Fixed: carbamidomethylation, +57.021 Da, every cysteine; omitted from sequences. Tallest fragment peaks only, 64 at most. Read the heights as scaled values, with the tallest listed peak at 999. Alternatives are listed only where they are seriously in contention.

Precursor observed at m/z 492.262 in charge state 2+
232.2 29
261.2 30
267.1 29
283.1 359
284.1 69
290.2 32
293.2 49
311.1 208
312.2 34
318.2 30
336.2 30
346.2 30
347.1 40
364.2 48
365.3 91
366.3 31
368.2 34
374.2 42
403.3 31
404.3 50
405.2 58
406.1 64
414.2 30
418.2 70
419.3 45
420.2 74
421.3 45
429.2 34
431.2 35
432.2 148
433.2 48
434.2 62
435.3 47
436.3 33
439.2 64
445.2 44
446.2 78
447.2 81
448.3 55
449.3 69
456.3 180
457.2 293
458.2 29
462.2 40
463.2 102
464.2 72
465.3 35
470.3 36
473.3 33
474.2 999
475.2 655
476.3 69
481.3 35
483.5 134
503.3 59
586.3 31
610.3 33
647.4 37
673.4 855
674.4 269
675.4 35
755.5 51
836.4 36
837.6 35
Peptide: FYGLEINK (prob. 99%)
Elemental formula: C47H70N10O13; Calculated mass: 982.5124 Da; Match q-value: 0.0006; Protein match: Macrophage metalloelastase (MMP12, P39900); Precursor neutral mass: 982.509 Da
Ions assigned:
261.2 → y_2
374.2 → y_3
503.3 → y_4
673.4 → y_6
836.4 → y_7
311.1 → b_2
368.2 → b_3
481.3 → b_4
610.3 → b_5
293.2 → b_2-H2O
463.2 → b_4-H2O
283.1 → a_2
483.5 → precursor-H2O²⁺
674.4 → y_6 isotope

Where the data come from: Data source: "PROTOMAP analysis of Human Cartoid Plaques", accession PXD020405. Source species: Homo sapiens. Sample conditions: material: carotid atherosclerotic plaque tissue; clinical group: carotid atherosclerosis; method: SDS-PAGE in-gel tryptic digest, label-free LC-MS/MS; fraction: gel band 11. Proteins were subjected to digestion with trypsin. Fragment ions were generated by CID. MS2 resolution: low (0.5 m/z tolerance).